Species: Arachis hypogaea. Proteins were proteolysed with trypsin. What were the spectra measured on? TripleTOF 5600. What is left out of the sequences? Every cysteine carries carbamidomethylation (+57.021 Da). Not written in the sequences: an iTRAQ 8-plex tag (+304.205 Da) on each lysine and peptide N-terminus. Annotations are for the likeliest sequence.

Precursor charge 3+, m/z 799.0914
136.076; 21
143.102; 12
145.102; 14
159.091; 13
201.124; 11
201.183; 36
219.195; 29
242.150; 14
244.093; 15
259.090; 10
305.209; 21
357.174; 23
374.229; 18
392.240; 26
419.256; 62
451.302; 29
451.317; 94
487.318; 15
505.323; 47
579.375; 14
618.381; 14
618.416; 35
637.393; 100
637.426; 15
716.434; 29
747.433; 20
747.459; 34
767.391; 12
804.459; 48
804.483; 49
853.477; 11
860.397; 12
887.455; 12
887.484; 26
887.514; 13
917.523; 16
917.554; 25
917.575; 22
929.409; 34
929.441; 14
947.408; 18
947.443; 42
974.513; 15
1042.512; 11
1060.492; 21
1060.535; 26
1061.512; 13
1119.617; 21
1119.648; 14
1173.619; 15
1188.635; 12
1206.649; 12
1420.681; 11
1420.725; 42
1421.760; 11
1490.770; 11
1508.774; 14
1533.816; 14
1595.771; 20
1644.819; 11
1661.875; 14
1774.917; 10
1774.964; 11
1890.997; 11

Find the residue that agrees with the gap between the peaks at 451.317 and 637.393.
A residue mass of 186.079, that of tryptophan (W), matches the observed gap of 186.076.

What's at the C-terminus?
The residue is lysine (K).

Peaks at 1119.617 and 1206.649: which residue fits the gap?
The interval measures 87.032 and matches serine (S), residue mass 87.032.

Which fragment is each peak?
136.076 = Y immonium | 159.091 = W immonium | 305.209 = whole tag | 392.240 = b(1) | 451.317 = y(1) | 487.318 = b(2)-H2O | 505.323 = b(2) | 618.416 = b(3) | 637.393 = y(2) | 747.459 = b(4) | 804.483 = b(5) | 887.484 = y(4) | 917.554 = b(6) | 974.513 = y(5) | 1119.617 = b(8) | 1188.635 = b(9)-H2O | 1206.649 = b(9) | 1421.760 = b(11) | 1490.770 = b(12)-H2O | 1508.774 = b(12)

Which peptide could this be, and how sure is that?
{"SILEGLSDSTNSSYWK": "secure, 99%"}
Likely interfering peptide: NPDDGGSIIQDLQISTMFTHHQK/4 at m/z 798.42, with 579.375 = y(2) | 716.434 = y(3) | 860.397 = b(6) | 1420.725 = y(9) | 1533.816 = y(10) | 1661.875 = y(11) | 1774.964 = y(12)